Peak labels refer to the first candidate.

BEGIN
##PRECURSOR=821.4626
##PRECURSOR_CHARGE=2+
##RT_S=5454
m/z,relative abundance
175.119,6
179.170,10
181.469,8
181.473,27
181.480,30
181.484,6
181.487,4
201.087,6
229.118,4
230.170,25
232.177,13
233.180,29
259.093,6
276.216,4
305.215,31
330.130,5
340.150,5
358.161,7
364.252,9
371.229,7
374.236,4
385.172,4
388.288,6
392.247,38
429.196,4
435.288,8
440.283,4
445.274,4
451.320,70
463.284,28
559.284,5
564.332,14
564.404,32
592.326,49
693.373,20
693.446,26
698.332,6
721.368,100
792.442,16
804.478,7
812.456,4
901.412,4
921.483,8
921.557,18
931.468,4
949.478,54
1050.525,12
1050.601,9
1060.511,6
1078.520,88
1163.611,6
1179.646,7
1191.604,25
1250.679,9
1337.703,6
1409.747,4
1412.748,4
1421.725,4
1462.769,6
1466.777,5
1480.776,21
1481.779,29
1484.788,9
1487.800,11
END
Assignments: 451.32 = y1 +K[+304.2071], 564.40 = y2 +I, 693.45 = y3 +E, 921.56 = y5 +VE, 1050.60 = y6 +E, 1179.65 = y7 +E, 1250.68 = y8 +A, 392.25 = b1 +[+304.2071]-S, 463.28 = b2 +A, 592.33 = b3 +E, 721.37 = b4 +E, 949.48 = b6 +VE, 1078.52 = b7 +E, 1191.60 = b8 +I, 804.48 = y4-H2O, 445.27 = b2-H2O, 931.47 = b6-H2O, 1060.51 = b7-H2O, 364.25 = a1, 435.29 = a2, 564.33 = a3, 693.37 = a4, 921.48 = a6, 1050.53 = a7, 1163.61 = a8, 812.46 = prec-H2O++, 201.09 = int AE, 229.12 = int EV, 259.09 = int EE, 330.13 = int AEE, 340.15 = int EEV-H2O, 358.16 = int EEV, 429.20 = int AEEV, 305.22 = whole tag
Potential peptides: {"[+304.2071]-SAEEVEEIK[+304.2071]": "99%"}
PTMs: a TMTpro tag on the N-terminus and a TMTpro tag on K9 | Formula: C59[13C]14H122N12[15N]4O25 | Monoisotopic mass: 1640.9118 Da | Precursor error: -0.7 ppm | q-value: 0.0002 | Residues whose order the peaks leave open: V5-E6

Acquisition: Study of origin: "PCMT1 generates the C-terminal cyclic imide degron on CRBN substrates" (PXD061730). Organisms in this study: Homo sapiens and Mus musculus. Sample conditions: run type: fraction series; material: hippocampus; tmt channels: wild type and Crbn knockout mice (4 each); fraction: 4. Enzyme: trypsin. Peptides were fragmented with HCD and the spectra were recorded on Orbitrap Eclipse.